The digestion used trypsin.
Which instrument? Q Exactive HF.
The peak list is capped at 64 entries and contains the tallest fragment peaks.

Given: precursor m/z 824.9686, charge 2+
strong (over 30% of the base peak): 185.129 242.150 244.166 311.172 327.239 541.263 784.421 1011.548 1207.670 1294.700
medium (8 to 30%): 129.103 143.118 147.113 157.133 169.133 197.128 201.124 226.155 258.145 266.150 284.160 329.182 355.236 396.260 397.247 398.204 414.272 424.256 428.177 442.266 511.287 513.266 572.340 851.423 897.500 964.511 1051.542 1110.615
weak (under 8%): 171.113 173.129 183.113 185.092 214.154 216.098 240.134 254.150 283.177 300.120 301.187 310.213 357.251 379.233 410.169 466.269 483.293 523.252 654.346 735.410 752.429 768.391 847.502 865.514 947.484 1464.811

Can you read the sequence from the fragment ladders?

A neutral mass of 1647.923 Da follows from the precursor at m/z 824.9686 with charge 2+.

y ions, from the C-terminus, starting at water plus a proton (19.018):
y1 147.113: +128.095 = K
y2 244.166: +97.053 = P
y3 357.251: +113.085 = L/I
y5 572.340: +215.089 = possibly N + T, or Q + S (order not shown)
y7 784.421: +212.081 = possibly D + P (order not shown)
y8 897.500: +113.079 = L/I
y9 1011.548: +114.048 = N
y10 1110.615: +99.067 = V
y11 1207.670: +97.055 = P
y12 1294.700: +87.030 = S
y14 1464.811: +170.111 = possibly A + V, or G + L/I (order not shown)
Gap between the last y ion and the whole peptide (MH+): 184.12 = possibly A + L/I (order not shown)

b-ion ladder, read starting at the N-terminus, from a single proton (1.007):
b2 185.129: +184.122 = possibly A + L/I (order not shown)
b3 242.150: +57.021 = G
b4 355.236: +113.086 = L/I
b5 442.266: +87.030 = S
b? 752.429: +310.163 = a gap, not read here
b? 865.514: +113.085 = L/I

These singly charged ions give only part of the sequence: <gap 184.122>GLSPVNL<gap 212.081><gap 215.089>LPK. L stands for leucine or isoleucine, which have the same mass.

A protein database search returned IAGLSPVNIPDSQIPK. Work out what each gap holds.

184.122: IA, 184.121 by calculation
212.081: PD, 212.080 by calculation
215.089: SQ, 215.091 by calculation
The whole peptide comes to 1647.920 Da, against 1647.923 measured.

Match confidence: very high
Identified fragments: y1-H2O = 129.103, internal GL-CO = 143.118, y1 = 147.113, a2 = 157.133, internal PV-CO = 169.133, internal GL = 171.113, internal LS-CO = 173.129, internal LS-H2O = 183.113, internal SP = 185.092, b2 = 185.129, internal PV = 197.128, internal LS = 201.124, a3 = 214.154, internal SQ = 216.098, y2-H2O = 226.155, internal GLS-H2O = 240.134, b3 = 242.150, y2 = 244.166, internal GLS = 258.145, internal SPV-H2O = 266.150, internal SPV = 284.160, internal PDS = 300.120, internal PVN = 311.172, a4 = 327.239, internal SQI = 329.182, b4 = 355.236, y3 = 357.251, internal LSPV = 397.247, internal SPVN = 398.204, a5 = 414.272, b5-H2O = 424.256, internal PDSQ = 428.177, b5 = 442.266, internal PDSQI = 541.263, y5 = 572.340, b8-NH3 = 735.410, b8 = 752.429, y7 = 784.421, b9-H2O = 847.502, b9 = 865.514, y8 = 897.500, y9 = 1011.548, y10 = 1110.615, y11 = 1207.670, y12 = 1294.700, y14 = 1464.811